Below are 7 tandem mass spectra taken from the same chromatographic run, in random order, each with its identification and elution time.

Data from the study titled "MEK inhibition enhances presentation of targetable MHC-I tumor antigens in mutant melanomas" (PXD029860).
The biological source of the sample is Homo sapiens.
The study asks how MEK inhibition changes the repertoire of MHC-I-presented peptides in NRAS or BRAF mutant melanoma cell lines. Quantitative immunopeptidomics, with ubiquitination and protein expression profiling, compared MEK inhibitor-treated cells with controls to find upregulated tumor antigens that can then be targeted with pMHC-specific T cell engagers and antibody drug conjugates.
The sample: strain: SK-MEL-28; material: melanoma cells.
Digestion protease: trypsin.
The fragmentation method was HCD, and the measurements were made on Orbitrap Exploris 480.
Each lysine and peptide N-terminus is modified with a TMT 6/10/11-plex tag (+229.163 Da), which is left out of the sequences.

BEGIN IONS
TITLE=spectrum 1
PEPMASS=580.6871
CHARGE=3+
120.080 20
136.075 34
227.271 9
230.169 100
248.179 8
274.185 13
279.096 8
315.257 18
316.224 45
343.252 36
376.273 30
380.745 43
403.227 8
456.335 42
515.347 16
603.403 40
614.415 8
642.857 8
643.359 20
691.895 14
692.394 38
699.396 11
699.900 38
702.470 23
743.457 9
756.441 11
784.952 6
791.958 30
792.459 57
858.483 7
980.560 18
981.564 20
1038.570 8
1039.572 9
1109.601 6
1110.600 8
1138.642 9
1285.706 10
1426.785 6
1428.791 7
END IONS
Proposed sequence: LIFVYDEVRK
Certainty: almost certain
Next best: none in contention
Ion assignments:
mz,ion
230.169,tag ion
316.224,y3++
380.745,y4++
456.335,b2
603.403,b3
343.252,b1
136.075,immonium Y
376.273,y1
702.470,b4
981.564,b6 M+1
120.080,immonium F
315.257,a1
980.560,b6
515.347,y2-NH3
699.396,y9++
743.457,y4-NH3
1039.572,y6 M+1
1038.570,y6
614.415,y3-NH3
642.857,y8++
1110.600,b7 M+1
279.096,internal-YD
858.483,y5-NH3
1109.601,b7
Eluted at 85.5 min

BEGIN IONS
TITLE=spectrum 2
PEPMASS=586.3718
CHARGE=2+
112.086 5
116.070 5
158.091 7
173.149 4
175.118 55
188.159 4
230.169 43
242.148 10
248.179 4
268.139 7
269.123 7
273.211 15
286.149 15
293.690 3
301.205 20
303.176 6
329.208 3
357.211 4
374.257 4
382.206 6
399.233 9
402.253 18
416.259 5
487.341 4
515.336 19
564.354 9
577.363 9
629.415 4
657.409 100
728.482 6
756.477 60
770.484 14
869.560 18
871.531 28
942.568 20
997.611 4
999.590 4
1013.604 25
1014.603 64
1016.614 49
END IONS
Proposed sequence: ATLAAVLQR
Certainty: almost certain
Next best: none in contention
Ion assignments:
mz,ion
657.409,b5
756.477,b6
175.118,y1
230.169,tag ion
871.531,y8
301.205,b1
515.336,b3
869.560,b7
402.253,b2
286.149,y2-NH3
273.211,a1
770.484,y7
242.148,internal-LQ
577.363,parent-H2O++
399.233,y3-NH3
158.091,y1-NH3
303.176,y2
728.482,a6
112.086,immonium R-NH3
416.259,y3
487.341,a3
997.611,b8
357.211,internal-TLAA
629.415,a5
374.257,a2
329.208,y6++
Eluted at 72.7 min

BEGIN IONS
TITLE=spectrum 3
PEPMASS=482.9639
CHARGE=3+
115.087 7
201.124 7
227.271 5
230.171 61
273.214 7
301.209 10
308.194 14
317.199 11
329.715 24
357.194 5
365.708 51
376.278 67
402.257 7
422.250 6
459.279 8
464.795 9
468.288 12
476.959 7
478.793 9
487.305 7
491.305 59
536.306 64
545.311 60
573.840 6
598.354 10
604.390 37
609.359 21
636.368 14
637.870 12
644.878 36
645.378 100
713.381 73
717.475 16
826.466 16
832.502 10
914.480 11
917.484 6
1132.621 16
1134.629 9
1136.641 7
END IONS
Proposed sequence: ATGRDIIDK
Certainty: almost certain
Next best: none in contention
Ion assignments:
mz,ion
713.381,b5-NH3
376.278,y1
536.306,b8++
230.171,tag ion
491.305,y2
365.708,b5++
604.390,y3
717.475,y4
826.466,b6-NH3
308.194,b4++
598.354,b4-NH3
832.502,y5
301.209,b1
478.793,b7++
459.279,b3
476.959,parent-H2O+++
402.257,b2
273.214,a1
422.250,b6++
573.840,y8++
357.194,b5-NH3++
Eluted at 55.5 min

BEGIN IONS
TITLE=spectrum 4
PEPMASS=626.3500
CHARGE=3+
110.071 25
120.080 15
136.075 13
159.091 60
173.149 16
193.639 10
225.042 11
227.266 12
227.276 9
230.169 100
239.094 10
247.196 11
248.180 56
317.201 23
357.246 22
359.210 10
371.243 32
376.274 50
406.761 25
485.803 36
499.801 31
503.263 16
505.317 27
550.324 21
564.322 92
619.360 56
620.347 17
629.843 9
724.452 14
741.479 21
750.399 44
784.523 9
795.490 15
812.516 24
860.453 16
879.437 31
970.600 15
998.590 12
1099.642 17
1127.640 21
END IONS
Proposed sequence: RILEAWEMNEK
Certainty: almost certain
Next best: none in contention
Ion assignments:
mz,ion
230.169,tag ion
564.322,b7++
159.091,immonium W
619.360,y3
376.274,y1
750.399,y4
371.243,b4++
499.801,b6++
879.437,y5
505.317,y2
406.761,b5++
812.516,b5
1127.640,b7
741.479,b4
1099.642,a7
620.347,parent-H2O+++
970.600,a6
795.490,b5-NH3
724.452,b4-NH3
998.590,b6
193.639,b1++
629.843,b8++
784.523,a5
Eluted at 78.6 min

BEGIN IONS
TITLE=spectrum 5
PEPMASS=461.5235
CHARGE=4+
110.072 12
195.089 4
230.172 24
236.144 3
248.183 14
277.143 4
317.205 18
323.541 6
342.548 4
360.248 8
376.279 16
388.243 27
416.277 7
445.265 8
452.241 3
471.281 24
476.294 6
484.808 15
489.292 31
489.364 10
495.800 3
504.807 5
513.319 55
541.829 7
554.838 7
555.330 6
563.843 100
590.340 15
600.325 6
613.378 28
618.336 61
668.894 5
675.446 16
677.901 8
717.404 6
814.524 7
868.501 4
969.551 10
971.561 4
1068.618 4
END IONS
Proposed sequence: SATEVTGHRWLK
Certainty: almost certain
Next best: none in contention
Ion assignments:
mz,ion
563.843,y7++
618.336,b4
513.319,y6++
489.292,b3
613.378,y8++
388.243,b2
471.281,b3-H2O
230.172,tag ion
317.205,b1
376.279,y1
675.446,y3
484.808,y5++
590.340,a4
110.072,immonium H
489.364,y2
677.901,y9++
360.248,a2
416.277,y4++
554.838,y7-H2O++
814.524,y4-NH3
323.541,y5+++
555.330,y7-NH3++
717.404,b5
600.325,b4-H2O
476.294,y5-NH3++
504.807,y6-NH3++
668.894,y9-H2O++
342.548,y6+++
195.089,internal-GH
452.241,b10+++
Eluted at 61.2 min

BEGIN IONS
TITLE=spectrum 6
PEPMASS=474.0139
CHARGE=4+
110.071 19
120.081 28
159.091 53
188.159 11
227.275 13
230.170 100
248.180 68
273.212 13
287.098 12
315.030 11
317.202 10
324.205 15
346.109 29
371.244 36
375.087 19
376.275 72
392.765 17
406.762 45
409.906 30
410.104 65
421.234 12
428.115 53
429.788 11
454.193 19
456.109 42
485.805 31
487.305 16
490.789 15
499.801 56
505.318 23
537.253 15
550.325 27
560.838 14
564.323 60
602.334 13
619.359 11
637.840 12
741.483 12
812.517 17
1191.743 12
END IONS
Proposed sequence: RILEAWEM(+15.99)NEK
Certainty: almost certain
Next best: none in contention
Ion assignments:
mz,ion
230.170,tag ion
376.275,y1
564.323,b7++
499.801,b6++
159.091,immonium W
406.762,b5++
371.244,b4++
505.318,y2
812.517,b5
487.305,y2-H2O
602.334,y3-NH3
741.483,b4
637.840,b8++
619.359,y3
Eluted at 74.0 min

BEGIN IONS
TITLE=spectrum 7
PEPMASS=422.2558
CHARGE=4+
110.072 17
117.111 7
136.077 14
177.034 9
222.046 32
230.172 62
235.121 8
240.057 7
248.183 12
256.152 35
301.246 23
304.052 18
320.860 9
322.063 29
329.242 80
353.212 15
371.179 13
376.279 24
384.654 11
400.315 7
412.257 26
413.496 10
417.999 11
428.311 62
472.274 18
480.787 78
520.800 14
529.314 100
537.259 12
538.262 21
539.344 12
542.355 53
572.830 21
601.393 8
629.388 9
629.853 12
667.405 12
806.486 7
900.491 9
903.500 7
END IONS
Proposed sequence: VVNSPHRQYK
Certainty: almost certain
Next best: none in contention
Ion assignments:
mz,ion
529.314,y6++
329.242,b1
480.787,y5++
428.311,b2
230.172,tag ion
542.355,b3
412.257,y4++
376.279,y1
301.246,a1
572.830,y7++
472.274,y5-NH3++
110.072,immonium H
353.212,y6+++
520.800,y6-NH3++
136.077,immonium Y
539.344,y2
667.405,y3
629.853,y8++
417.999,parent-NH3++++
320.860,y5+++
629.388,b4
235.121,internal-PH
601.393,a4
400.315,a2
806.486,y4-NH3
Eluted at 44.9 min